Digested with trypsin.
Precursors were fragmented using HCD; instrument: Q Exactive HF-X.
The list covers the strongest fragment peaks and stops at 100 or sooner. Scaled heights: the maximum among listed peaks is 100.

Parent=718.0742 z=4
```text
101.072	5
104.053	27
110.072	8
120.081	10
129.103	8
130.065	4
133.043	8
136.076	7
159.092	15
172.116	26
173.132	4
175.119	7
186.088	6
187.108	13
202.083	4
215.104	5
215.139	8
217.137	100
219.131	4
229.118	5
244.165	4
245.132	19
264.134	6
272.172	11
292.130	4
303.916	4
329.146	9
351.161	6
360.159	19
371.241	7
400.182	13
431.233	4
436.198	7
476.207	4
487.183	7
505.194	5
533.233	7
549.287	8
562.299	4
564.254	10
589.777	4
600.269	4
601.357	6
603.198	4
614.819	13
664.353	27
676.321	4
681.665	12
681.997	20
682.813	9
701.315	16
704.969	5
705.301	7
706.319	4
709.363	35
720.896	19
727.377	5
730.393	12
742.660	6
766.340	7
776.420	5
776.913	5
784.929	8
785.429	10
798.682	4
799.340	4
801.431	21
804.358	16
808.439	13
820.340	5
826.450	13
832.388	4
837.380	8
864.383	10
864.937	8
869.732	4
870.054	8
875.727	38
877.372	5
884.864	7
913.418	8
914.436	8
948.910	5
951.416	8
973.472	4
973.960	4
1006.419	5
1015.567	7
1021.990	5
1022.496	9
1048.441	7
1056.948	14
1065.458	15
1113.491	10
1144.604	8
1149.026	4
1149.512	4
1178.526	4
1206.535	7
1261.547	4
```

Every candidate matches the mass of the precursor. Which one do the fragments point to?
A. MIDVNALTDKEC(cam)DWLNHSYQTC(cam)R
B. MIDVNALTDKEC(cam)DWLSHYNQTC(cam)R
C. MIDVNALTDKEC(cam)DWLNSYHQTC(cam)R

C, MIDVNALTDKEC(cam)DWLNSYHQTC(cam)R.

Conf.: secure
Marked peaks: imm Q = 101.07 | imm M = 104.05 | imm H = 110.07 | imm C(cam) = 133.04 | imm Y = 136.08 | imm W = 159.09 | y1 = 175.12 | NA internal = 186.09 | DV-CO internal = 187.11 | NS internal = 202.08 | DV internal = 215.10 | LT internal = 215.14 | a2 = 217.14 | ID internal = 229.12 | b2 = 245.13 | DVN internal = 329.15 | y5++ = 351.16 | b3 = 360.16 | DVNA internal = 400.18 | y3 = 436.20 | y7++ = 476.21 | y8++ = 533.23 | y4 = 564.25 | y9++ = 589.78 | y10++ = 682.81 | y5 = 701.32 | y16+++ = 704.97 | y16+++ M+1 = 705.30 | y17+++ = 742.66 | y18+++ = 766.34 | y19+++ = 804.36 | y12++ = 820.34 | y20+++ = 837.38 | y6 = 864.38 | y21+++ = 875.73 | y13++ = 884.86 | y22+++ = 913.42 | y14++ = 948.91 | y7 = 951.42 | b9 = 973.47 | y15++ = 1006.42 | y8-NH3 = 1048.44 | y16++ = 1056.95 | y8 = 1065.46 | y17++ = 1113.49 | y18++ = 1149.03 | y9 = 1178.53